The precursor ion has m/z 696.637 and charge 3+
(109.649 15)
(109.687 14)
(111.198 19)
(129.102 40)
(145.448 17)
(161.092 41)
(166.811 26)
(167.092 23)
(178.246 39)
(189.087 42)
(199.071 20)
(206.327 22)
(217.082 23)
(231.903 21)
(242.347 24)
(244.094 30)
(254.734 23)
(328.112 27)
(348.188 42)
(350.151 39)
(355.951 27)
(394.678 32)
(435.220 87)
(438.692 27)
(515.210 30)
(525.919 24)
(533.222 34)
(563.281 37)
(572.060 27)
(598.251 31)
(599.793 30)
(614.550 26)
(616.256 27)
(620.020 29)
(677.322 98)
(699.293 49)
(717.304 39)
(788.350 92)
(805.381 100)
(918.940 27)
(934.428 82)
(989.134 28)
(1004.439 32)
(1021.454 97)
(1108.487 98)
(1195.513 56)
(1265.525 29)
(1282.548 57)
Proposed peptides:
1. TSQDTTTASSSSEQNQSSNK: confident
Modifications: none | Calculated monoisotopic mass: 2086.8887 Da
Explained peaks:
* 805.381 = y7
* 1108.487 = y10
* 677.322 = y6
* 1021.454 = y9
* 435.220 = y4
* 934.428 = y8
* 1282.548 = y12
* 1195.513 = y11
* 189.087 = b2
* 348.188 = y3
* 161.092 = a2
* 129.102 = y1-H2O
* 717.304 = b7-H2O
* 563.281 = y5
* 533.222 = b5
* 394.678 = y7-NH3²⁺
* 515.210 = b5-H2O
* 244.094 = QD internal
* 616.256 = b6-H2O
* 217.082 = DT internal
* 199.071 = DT-H2O internal

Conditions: The sample originates from Streptococcus pneumoniae. Surface proteomics of 11 genetically diverse clinical Streptococcus pneumoniae strains, selected by pan-genome analysis, to find species-specific protein and peptide biomarkers for diagnostics and treatment targets. Each strain was surface-shaved with trypsin in three biological replicates and analysed by label-free LC-MS/MS. Recorded for this sample: strain: CCUG 17113; material: intact cells (surface-shaved peptides); medium: Columbia agar with 5% horse blood; time: 18 h (stationary phase); extract: trypsin surface shaving; method: Orbitrap Fusion Lumos, DDA. Digestion: trypsin.